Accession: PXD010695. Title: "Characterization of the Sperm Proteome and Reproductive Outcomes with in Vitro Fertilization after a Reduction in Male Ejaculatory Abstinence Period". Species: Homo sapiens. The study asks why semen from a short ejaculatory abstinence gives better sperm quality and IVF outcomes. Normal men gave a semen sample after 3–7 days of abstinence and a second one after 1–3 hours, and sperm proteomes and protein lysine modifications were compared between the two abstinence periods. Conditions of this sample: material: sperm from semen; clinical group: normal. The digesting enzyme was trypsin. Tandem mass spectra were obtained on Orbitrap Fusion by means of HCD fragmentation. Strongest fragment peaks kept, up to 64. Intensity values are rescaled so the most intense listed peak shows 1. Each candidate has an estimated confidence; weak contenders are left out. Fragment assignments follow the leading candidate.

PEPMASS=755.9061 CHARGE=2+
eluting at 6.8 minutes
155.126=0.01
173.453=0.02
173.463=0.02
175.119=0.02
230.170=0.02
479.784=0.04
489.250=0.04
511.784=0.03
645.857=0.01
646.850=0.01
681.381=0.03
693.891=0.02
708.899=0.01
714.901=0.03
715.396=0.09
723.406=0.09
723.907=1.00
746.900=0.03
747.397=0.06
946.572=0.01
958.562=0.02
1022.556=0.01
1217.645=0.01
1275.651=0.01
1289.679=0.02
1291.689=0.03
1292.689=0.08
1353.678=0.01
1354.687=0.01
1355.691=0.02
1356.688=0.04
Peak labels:
175.12 y1
1022.56 y6
511.78 y6++
489.25 b3
958.56 y6-CH4SO
479.78 y6-CH4SO++
723.91 precursor-CH4SO++
746.90 precursor-H2O++
747.40 precursor-NH3++
230.17 intact tag
Best hit: (+229.16)-SGDK(+229.16)QM(+15.99)SQR
Est. probability: 90%
Modified residues: a TMT 6/10/11-plex tag on the N-terminus, a TMT 6/10/11-plex tag on K4 and oxidation on M6; Mass error: +0.1 ppm; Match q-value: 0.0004; Protein: A-kinase anchor protein 4 (AKAP4, Q5JQC9); Location: 312-320; Protein's organism: Homo sapiens